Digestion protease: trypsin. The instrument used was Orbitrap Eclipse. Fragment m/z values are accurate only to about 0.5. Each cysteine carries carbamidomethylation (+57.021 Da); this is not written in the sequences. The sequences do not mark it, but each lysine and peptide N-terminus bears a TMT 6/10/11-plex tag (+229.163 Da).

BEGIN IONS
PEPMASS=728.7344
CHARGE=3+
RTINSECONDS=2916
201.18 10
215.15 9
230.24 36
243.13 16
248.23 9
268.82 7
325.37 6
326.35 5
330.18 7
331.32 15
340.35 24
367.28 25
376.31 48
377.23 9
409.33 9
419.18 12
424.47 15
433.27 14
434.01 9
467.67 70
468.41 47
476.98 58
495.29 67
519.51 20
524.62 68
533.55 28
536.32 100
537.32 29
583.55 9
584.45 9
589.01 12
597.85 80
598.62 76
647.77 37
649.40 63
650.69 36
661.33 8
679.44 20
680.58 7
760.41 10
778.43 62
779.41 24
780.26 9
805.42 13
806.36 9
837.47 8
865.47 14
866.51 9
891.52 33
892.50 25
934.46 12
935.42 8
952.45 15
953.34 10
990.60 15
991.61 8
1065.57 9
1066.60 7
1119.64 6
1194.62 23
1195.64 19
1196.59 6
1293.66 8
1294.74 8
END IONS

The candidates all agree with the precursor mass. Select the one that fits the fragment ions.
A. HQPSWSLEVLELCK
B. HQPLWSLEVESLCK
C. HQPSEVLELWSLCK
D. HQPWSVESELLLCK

A; HQPSWSLEVLELCK. How many b and y ions match? 24 for A, 13 for B, 10 for C and 11 for D.

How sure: 99%
Peak labels: {"248.23": "b2^2", "268.82": "y2^2", "325.37": "y3^2", "340.35": "b4^2", "367.28": "b1", "376.31": "y1", "377.23": "y1 13C", "433.27": "b5^2", "476.98": "b6^2", "495.29": "b2", "533.55": "b7^2", "536.32": "y2", "537.32": "y2 13C", "589.01": "b8-H2O^2", "597.85": "b8^2", "647.77": "b9^2", "649.40": "y3", "661.33": "b4-H2O", "679.44": "b4", "680.58": "b4 13C", "760.41": "y4-H2O", "778.43": "y4", "779.41": "y4 13C", "837.47": "a5", "865.47": "b5", "866.51": "b5 13C", "891.52": "y5", "934.46": "b6-H2O", "952.45": "b6", "953.34": "b6 13C", "990.60": "y6", "991.61": "y6 13C", "1065.57": "b7", "1119.64": "y7", "1194.62": "b8", "1195.64": "b8 13C", "1293.66": "b9", "1294.74": "b9 13C"}